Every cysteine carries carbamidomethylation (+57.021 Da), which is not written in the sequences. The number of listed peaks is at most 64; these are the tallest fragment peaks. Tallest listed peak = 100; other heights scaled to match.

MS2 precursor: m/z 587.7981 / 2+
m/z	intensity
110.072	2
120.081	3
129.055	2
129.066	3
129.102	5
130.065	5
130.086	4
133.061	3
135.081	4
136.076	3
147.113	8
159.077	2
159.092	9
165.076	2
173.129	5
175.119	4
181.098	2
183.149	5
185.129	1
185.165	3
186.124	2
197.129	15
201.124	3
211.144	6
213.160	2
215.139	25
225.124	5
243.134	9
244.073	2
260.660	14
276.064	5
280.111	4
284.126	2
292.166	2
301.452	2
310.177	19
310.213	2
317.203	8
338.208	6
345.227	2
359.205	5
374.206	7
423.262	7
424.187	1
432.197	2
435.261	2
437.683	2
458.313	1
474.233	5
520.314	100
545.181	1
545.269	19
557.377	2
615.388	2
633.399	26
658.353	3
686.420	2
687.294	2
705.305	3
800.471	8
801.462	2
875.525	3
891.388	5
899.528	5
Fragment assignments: 175.119 y1, 345.227 y3, 458.313 y4, 557.377 y5, 686.420 y6, 800.471 y7, 899.528 y8, 276.064 b2
ID: DCVNEVIGIR
Conf.: probable, 90%
Monoisotopic mass: 1173.5812 Da | Backbone bonds with an ion: 7 of 9 | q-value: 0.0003

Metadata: This one is from Danio rerio. Recorded for this sample: material: gastrointestinal tract. Protein cleavage by trypsin. Spectra were acquired by HCD fragmentation; the instrument was Q Exactive HF.